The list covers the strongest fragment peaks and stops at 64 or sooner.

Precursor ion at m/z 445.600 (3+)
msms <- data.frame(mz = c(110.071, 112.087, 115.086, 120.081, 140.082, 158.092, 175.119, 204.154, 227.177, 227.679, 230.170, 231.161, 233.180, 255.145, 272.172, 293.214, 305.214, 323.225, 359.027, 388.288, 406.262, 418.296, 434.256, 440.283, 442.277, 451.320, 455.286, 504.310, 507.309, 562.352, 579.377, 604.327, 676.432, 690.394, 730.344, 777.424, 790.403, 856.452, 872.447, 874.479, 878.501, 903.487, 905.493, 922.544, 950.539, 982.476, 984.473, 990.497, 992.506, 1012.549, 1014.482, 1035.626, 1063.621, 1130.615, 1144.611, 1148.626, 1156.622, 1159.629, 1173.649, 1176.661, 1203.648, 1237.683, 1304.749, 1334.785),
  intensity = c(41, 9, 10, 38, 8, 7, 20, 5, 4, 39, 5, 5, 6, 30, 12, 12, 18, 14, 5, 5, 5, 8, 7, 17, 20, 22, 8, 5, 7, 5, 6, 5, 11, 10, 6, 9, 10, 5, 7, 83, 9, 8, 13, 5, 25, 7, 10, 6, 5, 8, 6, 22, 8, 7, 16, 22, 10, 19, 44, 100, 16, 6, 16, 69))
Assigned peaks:
mz,ion
175.119,y1
272.172,y2
442.277,y4
690.394,y6
777.424,y7
874.479,y8
231.161,b1²⁺
950.539,b6
1063.621,b7
158.092,y1-NH3
255.145,y2-NH3
922.544,a6
1035.626,a7
1334.785,prec
112.087,imm. R-NH3
120.081,imm. F
305.214,whole tag
Peptide call: (+304.21)-RPSTFGIPR
P(correct): 0.99
Modifications: a TMTpro tag on the N-terminus
Intensity explained: 39%
Order not shown by the fragments: T4-F5

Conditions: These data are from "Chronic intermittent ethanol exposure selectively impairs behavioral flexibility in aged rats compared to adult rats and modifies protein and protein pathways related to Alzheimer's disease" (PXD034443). Sample: Rattus norvegicus. Sample conditions: material: hippocampus; time: aged (70 weeks old at start); tmt mix: ethanol gavage and water gavage rats; fraction: 10. Protease: trypsin. Note that the instrument was Q Exactive HF.